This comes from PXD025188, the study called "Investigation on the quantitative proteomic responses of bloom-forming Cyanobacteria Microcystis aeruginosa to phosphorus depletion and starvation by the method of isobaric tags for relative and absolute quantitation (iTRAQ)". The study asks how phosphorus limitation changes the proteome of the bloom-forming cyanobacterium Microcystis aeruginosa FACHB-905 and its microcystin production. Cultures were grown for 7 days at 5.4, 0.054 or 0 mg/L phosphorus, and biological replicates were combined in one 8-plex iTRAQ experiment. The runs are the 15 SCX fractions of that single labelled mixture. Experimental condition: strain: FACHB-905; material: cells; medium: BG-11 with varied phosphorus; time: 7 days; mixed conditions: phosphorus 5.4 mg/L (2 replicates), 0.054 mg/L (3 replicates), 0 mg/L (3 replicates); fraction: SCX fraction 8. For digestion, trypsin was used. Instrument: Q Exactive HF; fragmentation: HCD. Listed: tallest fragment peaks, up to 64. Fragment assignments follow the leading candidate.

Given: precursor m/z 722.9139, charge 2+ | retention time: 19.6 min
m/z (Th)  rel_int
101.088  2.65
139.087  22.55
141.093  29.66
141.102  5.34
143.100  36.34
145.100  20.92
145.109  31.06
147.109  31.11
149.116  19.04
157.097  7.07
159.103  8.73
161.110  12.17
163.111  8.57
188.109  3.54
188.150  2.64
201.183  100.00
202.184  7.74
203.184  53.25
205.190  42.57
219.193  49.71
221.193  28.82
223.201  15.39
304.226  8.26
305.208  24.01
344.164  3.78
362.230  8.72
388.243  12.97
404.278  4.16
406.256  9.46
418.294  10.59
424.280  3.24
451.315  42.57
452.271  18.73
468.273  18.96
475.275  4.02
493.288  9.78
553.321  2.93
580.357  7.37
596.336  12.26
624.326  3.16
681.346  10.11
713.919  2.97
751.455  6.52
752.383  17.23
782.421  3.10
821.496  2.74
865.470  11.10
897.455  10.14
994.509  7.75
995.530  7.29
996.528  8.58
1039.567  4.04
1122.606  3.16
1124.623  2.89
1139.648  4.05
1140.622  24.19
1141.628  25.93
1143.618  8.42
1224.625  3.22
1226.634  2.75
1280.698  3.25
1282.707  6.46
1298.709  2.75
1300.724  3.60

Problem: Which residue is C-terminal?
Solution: K (lysine).

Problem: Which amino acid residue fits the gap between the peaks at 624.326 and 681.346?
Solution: Observed difference: 57.020. Matching residue: glycine (G). Residue mass: 57.021.

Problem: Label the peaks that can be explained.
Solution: 451.315 = y1; 305.208 = cleaved tag; 752.383 = b5; 596.336 = a3; 865.470 = b6; 681.346 = b4; 493.288 = b2; 406.256 = b1; 994.509 = b7; 580.357 = y2; 1039.567 = y7; 475.275 = b2-H2O; 624.326 = b3; 821.496 = y5

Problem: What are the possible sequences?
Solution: [iTRAQ8plex]-TSMGAIEK[iTRAQ8plex]
Chance of being right: 0.99
Competing matches: none close

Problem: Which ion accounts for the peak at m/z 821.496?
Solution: Peak m/z 821.496 -> y5: the last 5 residues (GAIEK), charge 1+.

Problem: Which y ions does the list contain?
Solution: y1, y2, y5 and y7.